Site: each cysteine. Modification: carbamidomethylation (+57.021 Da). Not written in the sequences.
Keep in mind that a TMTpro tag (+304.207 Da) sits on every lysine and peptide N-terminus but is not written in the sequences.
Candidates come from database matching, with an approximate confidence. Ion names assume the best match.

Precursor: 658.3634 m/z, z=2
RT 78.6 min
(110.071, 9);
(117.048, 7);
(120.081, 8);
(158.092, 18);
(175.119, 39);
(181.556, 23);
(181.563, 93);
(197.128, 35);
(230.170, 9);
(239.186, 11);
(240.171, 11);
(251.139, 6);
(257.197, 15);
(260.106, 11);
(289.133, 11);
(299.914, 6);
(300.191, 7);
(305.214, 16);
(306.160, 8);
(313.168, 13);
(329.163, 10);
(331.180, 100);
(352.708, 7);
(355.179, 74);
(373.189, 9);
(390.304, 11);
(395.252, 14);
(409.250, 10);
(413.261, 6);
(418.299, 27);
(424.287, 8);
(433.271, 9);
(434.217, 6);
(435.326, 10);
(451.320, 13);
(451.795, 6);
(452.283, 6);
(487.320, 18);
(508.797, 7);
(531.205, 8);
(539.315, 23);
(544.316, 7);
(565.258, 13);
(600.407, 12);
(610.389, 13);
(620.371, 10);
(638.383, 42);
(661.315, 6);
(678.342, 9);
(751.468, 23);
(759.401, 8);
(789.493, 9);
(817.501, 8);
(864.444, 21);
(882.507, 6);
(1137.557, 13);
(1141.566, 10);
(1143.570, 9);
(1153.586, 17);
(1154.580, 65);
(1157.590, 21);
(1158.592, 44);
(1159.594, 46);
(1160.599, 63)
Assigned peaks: 175.119 y1 | 306.160 y2 | 434.217 y3 | 565.258 y4 | 678.342 y5 | 864.444 y7 | 452.283 b1 | 539.315 b2 | 638.383 b3 | 751.468 b4 | 882.507 b5 | 158.092 y1-NH3 | 289.133 y2-NH3 | 661.315 y5-NH3 | 620.371 b3-H2O | 424.287 a1 | 610.389 a3 | 300.191 int SVL | 373.189 int LMQ | 120.081 imm(F) | 305.214 tag ion
Putative peptide: FSVLMQMR
Posterior probability: 99%
Could also be: none close
Modified residues: only the fixed ones
Calculated monoisotopic mass: 1314.7113 Da
Mass error: +0.7 ppm
Explained intensity: 25%
Bonds covered: 7 of 7
From protein: Tudor-interacting repair regulator protein (NUDT16L1, Q9BRJ7)
Order taken from the database: none

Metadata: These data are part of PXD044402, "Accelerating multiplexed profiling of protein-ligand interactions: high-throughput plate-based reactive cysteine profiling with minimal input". Organism: Homo sapiens. Enzyme used for proteolysis: trypsin. How were the spectra acquired? On Orbitrap Eclipse, using HCD.